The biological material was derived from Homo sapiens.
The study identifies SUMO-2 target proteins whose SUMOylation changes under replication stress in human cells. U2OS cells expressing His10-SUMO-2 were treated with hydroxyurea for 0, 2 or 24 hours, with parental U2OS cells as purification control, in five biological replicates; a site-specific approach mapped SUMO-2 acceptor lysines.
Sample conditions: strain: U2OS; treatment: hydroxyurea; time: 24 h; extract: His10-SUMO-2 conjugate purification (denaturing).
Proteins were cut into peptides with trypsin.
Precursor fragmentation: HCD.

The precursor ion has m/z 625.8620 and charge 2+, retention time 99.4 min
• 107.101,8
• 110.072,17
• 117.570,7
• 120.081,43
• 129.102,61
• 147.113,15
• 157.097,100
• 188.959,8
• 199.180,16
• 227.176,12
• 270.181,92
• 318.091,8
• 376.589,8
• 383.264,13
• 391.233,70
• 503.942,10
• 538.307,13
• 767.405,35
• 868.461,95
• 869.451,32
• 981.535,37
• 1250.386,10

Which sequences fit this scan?
[+43.0058]-LLLTTQFPFK
Assignment confidence: 99%
Lower-ranked matches: nothing close

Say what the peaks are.
mz,ion
157.097,b1
868.461,y7
270.181,b2
391.233,y3
129.102,a1
120.081,Imm-F
981.535,y8
767.405,y6
199.180,internal-LL-CO
147.113,y1
538.307,y4
383.264,b3
227.176,internal-LL

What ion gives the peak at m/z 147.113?
The peak at m/z 147.113 comes from y1, that is, the last residue (K), charge 1+.